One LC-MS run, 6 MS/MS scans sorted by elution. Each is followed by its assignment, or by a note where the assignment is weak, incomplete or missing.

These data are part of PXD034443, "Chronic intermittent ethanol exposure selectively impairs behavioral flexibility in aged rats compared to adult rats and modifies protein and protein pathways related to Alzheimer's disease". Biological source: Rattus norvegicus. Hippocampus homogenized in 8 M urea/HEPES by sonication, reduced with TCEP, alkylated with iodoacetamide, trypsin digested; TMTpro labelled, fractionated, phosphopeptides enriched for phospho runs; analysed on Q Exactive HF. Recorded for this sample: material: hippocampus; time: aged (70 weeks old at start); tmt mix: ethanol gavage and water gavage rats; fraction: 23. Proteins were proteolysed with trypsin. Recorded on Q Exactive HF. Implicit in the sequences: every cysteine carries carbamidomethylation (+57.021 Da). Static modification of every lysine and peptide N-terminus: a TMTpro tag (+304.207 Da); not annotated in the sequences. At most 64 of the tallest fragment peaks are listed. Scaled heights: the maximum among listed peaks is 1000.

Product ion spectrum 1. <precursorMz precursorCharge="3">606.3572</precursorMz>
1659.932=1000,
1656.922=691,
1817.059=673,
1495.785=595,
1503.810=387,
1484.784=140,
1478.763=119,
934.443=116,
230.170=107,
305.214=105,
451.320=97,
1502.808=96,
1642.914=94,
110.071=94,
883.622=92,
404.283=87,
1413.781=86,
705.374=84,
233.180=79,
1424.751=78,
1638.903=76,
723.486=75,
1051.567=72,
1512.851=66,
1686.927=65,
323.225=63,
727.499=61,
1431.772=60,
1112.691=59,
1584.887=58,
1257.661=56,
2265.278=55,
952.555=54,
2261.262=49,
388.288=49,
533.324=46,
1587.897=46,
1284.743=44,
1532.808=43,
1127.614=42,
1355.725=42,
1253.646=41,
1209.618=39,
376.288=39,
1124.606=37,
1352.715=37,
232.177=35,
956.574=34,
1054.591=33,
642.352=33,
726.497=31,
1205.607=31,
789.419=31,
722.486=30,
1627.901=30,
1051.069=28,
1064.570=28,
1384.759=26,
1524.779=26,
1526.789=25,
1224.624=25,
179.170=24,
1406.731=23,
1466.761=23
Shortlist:
- VEGDNDKK [strong, 90%]
Chemical formula: C60[13C]21H136N14[15N]6O25
Monoisotopic mass: 1816.0512 Da
Precursor mass error: -0.8 ppm
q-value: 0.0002
Observed mass: 1816.050 Da
Interpreted peaks: 451.320 (y1), 883.622 (y2), 1112.691 (y4), 1284.743 (y6), 1413.781 (y7), 404.283 (b1), 533.324 (b2), 705.374 (b4), 934.443 (b6), 376.288 (a1), 1817.059 (parent), 305.214 (intact tag)

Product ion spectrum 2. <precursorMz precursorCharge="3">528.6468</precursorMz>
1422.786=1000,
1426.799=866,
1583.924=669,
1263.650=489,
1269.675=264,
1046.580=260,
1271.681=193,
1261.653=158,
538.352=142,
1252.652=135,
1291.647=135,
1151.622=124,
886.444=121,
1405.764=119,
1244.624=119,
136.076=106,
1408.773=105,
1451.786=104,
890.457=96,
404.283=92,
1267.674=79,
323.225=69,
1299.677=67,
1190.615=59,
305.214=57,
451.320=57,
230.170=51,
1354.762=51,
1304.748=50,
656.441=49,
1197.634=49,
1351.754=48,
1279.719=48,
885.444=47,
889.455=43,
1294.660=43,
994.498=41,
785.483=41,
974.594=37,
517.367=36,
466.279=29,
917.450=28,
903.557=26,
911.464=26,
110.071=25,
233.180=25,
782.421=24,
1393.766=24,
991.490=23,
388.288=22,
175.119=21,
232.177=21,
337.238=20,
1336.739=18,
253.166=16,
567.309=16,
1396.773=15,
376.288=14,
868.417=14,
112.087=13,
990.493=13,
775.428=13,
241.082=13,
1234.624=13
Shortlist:
- VLREEDSK [strong, 90%]
Chemical formula: C56[13C]14H120N14[15N]4O22
Monoisotopic mass: 1582.9176 Da
Precursor mass error: +0.6 ppm
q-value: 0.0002
Observed mass: 1582.919 Da
Interpreted peaks: 451.320 (y1), 538.352 (y2), 782.421 (y4), 911.464 (y5), 404.283 (b1), 517.367 (b2), 337.238 (b3++), 466.279 (b5++), 1046.580 (b6), 567.309 (b7++), 656.441 (b3-NH3), 785.483 (b4-NH3), 376.288 (a1), 1583.924 (parent), 112.087 (imm R-NH3), 305.214 (intact tag)

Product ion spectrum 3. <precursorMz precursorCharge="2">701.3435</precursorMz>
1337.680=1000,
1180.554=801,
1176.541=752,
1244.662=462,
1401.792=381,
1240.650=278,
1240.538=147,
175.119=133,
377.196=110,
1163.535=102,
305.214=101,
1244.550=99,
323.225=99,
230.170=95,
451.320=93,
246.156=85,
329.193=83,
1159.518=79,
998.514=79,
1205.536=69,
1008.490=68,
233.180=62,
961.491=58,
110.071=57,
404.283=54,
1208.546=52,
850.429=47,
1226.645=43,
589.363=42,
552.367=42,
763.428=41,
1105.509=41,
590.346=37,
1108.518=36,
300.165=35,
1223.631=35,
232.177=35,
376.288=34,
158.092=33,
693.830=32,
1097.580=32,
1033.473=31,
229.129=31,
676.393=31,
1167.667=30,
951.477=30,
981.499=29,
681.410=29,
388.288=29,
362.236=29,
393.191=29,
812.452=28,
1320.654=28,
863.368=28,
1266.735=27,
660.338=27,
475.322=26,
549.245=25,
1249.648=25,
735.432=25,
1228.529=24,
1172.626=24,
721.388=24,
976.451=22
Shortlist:
- GLNSSM(+15.99)DMAR [moderate, 75%]
- GLNSSMDM(+15.99)AR [very weak, 10%]
The site of the modification is ambiguous.
Observed mass: 1400.672 Da
Interpreted peaks (first sequence): 175.119 (y1), 246.156 (y2), 377.196 (y3), 362.236 (b1), 475.322 (b2), 589.363 (b3), 676.393 (b4), 763.428 (b5), 158.092 (y1-NH3), 229.129 (y2-NH3), 863.368 (y8-CH4SO), 976.451 (y9-CH4SO), 961.491 (b7-CH4SO), 735.432 (a5), 305.214 (intact tag)

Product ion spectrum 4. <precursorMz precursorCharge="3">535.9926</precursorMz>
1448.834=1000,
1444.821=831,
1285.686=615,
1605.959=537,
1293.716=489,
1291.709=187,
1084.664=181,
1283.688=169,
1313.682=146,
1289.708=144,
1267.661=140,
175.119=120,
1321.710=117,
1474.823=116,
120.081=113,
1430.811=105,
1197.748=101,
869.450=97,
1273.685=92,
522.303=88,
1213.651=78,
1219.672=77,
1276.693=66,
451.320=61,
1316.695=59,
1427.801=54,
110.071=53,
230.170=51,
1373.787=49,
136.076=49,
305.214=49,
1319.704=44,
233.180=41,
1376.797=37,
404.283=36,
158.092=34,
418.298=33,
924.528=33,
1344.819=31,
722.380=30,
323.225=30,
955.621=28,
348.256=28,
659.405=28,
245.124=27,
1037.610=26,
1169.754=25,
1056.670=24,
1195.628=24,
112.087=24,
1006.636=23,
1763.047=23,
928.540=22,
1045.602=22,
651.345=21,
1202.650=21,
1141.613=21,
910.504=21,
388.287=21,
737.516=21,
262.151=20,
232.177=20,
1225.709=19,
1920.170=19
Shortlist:
- KFAELFSR [strong, 90%]
Chemical formula: C63[13C]14H122N14[15N]4O18
Monoisotopic mass: 1604.9536 Da
Precursor mass error: +1.5 ppm
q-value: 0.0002
Observed mass: 1604.956 Da
Interpreted peaks: 175.119 (y1), 262.151 (y2), 522.303 (y4), 651.345 (y5), 722.380 (y6), 869.450 (y7), 737.516 (b1), 955.621 (b3), 1084.664 (b4), 1197.748 (b5), 1344.819 (b6), 158.092 (y1-NH3), 245.124 (y2-NH3), 1056.670 (a4), 1169.754 (a5), 1605.959 (parent), 112.087 (imm R-NH3), 120.081 (imm F), 305.214 (intact tag)

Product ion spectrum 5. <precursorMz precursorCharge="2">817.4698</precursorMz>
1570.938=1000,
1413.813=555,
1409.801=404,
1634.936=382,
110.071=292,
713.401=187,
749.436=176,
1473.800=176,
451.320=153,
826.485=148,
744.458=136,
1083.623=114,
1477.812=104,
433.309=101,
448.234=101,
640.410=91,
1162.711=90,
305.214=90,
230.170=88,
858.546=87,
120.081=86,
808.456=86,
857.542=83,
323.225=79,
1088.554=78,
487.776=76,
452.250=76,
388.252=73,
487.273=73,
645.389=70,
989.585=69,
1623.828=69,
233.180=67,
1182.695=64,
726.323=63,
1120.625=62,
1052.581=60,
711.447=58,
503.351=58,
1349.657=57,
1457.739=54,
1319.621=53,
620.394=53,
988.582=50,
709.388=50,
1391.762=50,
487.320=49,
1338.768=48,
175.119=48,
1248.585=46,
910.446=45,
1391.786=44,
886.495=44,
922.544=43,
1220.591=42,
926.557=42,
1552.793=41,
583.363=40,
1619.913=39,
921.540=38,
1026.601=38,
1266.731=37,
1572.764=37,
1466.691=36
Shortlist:
- M(+15.99)VGTVIMMK [strong, 90%]
Chemical formula: C59[13C]14H130N12[15N]4O18S3
Monoisotopic mass: 1632.9262 Da
Precursor mass error: -0.7 ppm
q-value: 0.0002
Observed mass: 1632.925 Da
Interpreted peaks: 451.320 (y1), 713.401 (y3), 826.485 (y4), 1026.601 (y6), 1083.623 (y7), 1182.695 (y8), 452.250 (b1), 709.388 (b4), 808.456 (b5), 921.540 (b6), 1052.581 (b7), 433.309 (y1-H2O), 487.320 (b2-CH4SO), 645.389 (b4-CH4SO), 744.458 (b5-CH4SO), 857.542 (b6-CH4SO), 988.582 (b7-CH4SO), 305.214 (intact tag), 858.546 (b6-CH4SO M+1), 922.544 (b6 M+1)

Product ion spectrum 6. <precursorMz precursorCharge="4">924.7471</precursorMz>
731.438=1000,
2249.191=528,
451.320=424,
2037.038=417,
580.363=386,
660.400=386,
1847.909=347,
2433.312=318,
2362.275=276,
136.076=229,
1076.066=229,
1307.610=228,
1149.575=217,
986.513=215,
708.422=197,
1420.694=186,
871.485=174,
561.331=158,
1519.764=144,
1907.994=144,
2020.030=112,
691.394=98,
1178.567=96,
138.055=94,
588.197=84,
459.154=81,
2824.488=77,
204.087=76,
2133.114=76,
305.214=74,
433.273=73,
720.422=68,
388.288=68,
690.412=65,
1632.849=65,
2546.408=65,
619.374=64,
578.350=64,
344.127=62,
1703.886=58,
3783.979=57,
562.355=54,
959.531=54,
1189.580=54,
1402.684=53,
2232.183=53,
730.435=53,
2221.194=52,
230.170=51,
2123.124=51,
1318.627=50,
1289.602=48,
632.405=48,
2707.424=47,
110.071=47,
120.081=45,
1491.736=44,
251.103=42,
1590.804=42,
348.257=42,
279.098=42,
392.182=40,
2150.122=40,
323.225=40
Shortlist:
- QQVAPMDDETGKELVLALYDYQEK [very strong, 99%]
Chemical formula: C146[13C]21H266N32[15N]6O52S
Monoisotopic mass: 3694.9586 Da
Precursor mass error: +0.2 ppm
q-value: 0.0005
Observed mass: 3694.959 Da
Interpreted peaks: 451.320 (y1), 580.363 (y2), 708.422 (y3), 871.485 (y4), 986.513 (y5), 1149.575 (y6), 433.273 (b1), 561.331 (b2), 660.400 (b3), 731.438 (b4), 959.531 (b6), 1189.580 (b8), 1318.627 (b9), 1076.066 (b14++), 562.355 (y2-H2O), 690.412 (y3-H2O), 691.394 (y3-NH3), 2020.030 (b13-H2O), 2133.114 (b14-H2O), 2232.183 (b15-H2O), 632.405 (a3), 251.103 (internal YD-CO), 279.098 (internal YD), 344.127 (internal PMD), 392.182 (internal LYD), 459.154 (internal PMDD), 588.197 (internal PMDDE), 619.374 (internal GKE), 720.422 (internal ETGK), 136.076 (imm Y), 305.214 (intact tag)